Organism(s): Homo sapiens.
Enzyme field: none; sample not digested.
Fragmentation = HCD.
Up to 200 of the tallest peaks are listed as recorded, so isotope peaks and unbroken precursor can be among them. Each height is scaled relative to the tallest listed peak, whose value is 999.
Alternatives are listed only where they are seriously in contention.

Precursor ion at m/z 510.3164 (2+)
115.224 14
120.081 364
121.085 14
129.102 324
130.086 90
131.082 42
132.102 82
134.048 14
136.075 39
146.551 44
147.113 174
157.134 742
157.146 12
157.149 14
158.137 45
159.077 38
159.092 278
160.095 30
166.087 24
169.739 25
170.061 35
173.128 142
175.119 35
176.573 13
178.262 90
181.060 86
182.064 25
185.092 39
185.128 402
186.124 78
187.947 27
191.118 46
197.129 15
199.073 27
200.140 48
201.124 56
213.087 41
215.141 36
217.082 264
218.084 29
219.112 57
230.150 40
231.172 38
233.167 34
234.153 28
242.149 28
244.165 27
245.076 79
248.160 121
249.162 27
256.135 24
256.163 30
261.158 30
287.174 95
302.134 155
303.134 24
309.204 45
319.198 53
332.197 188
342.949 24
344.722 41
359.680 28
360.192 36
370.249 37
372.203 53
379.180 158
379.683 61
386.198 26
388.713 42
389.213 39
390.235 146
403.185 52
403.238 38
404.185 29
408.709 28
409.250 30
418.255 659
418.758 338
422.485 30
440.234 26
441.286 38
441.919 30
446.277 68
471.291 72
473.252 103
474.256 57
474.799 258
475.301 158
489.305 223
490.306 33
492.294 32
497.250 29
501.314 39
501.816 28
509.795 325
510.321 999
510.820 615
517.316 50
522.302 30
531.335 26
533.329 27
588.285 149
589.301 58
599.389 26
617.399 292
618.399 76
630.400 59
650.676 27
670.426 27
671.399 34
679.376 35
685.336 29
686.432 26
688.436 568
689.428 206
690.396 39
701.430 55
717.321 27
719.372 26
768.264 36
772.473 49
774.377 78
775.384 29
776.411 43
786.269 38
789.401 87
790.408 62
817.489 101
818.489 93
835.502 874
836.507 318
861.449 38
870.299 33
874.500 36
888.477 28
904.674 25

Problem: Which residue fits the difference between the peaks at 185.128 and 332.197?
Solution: The gap comes to 147.069. The residue that fits is phenylalanine (F), residue mass 147.068.

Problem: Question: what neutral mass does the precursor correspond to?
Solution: Multiplying (m/z − 1.00728) by 2 gives a neutral mass of 1018.618 Da.

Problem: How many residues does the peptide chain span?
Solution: Length: 10 residues.

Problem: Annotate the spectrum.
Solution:
- 147.11: y1
- 248.16: y2
- 319.20: y3
- 390.24: y4
- 489.31: y5
- 617.40: y6
- 309.20: y6++
- 688.44: y7
- 344.72: y7++
- 835.50: y8
- 418.26: y8++
- 474.80: y9++
- 185.13: b2
- 332.20: b3
- 403.24: b4
- 531.34: b5
- 630.40: b6
- 701.43: b7
- 772.47: b8
- 129.10: y1-H2O
- 130.09: y1-NH3
- 230.15: y2-H2O
- 471.29: y5-H2O
- 599.39: y6-H2O
- 670.43: y7-H2O
- 817.49: y8-H2O
- 409.25: y8-H2O++
- 157.13: a2
- 501.31: parent-H2O++
- 191.12: int FA-CO
- 200.14: int AK
- 219.11: int FA
- 233.17: int LF-CO
- 242.15: int VAA
- 261.16: int LF
- 446.28: int FAKV
- 120.08: immonium F
- 121.09: immonium F M+1
- 158.14: a2 M+1
- 249.16: y2 M+1
- 418.76: y8++ M+1
- 475.30: y9++ M+1
- 490.31: y5 M+1
- 501.82: parent-H2O++ M+1
- 618.40: y6 M+1
- 818.49: y8-H2O M+1
- 836.51: y8 M+1

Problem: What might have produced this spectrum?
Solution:
- ALFAKVAATK	0.99

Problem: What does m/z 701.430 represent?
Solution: The signal at m/z 701.430 corresponds to b7, namely the first 7 residues (ALFAKVA), charge 1+.

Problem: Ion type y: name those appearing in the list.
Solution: y1, y2, y3, y4, y5, y6, y7, y8 and y9.